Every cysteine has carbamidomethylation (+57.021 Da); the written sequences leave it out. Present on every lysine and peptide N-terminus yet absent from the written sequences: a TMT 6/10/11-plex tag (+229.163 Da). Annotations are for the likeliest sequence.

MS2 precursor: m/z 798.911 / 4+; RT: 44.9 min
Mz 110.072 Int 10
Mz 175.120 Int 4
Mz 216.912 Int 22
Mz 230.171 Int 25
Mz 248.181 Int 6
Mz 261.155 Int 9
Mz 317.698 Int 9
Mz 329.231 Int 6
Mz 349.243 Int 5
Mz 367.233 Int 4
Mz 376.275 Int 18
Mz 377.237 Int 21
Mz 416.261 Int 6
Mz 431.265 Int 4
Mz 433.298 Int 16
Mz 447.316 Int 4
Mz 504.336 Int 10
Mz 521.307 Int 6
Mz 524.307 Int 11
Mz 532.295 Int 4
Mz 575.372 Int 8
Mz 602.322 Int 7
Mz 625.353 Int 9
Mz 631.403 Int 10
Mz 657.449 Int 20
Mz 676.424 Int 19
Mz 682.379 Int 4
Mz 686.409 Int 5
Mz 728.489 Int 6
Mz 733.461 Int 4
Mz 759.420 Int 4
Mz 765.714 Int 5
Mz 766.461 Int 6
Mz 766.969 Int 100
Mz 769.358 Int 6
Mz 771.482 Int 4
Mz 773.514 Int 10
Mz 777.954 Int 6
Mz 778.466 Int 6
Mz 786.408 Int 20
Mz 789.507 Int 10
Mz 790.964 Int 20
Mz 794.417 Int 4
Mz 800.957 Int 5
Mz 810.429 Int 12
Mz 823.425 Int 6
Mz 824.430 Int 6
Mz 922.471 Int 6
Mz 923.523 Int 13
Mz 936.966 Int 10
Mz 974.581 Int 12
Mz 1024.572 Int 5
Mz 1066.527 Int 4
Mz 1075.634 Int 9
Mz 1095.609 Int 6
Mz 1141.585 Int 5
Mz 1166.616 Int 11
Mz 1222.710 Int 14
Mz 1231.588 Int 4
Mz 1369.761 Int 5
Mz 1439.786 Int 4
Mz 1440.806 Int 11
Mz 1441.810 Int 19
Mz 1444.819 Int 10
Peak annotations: no assignments
Suggested sequence: unassigned
Precursor neutral mass: 3191.615 Da

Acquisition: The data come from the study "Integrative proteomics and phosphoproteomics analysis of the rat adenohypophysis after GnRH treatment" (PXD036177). Source organism: Rattus norvegicus. The sample: material: adenohypophysis; multiplexed conditions: negative control and GnRH (gonadorelin) treated. Proteins were subjected to digestion with trypsin. Acquisition: HCD on Q Exactive HF.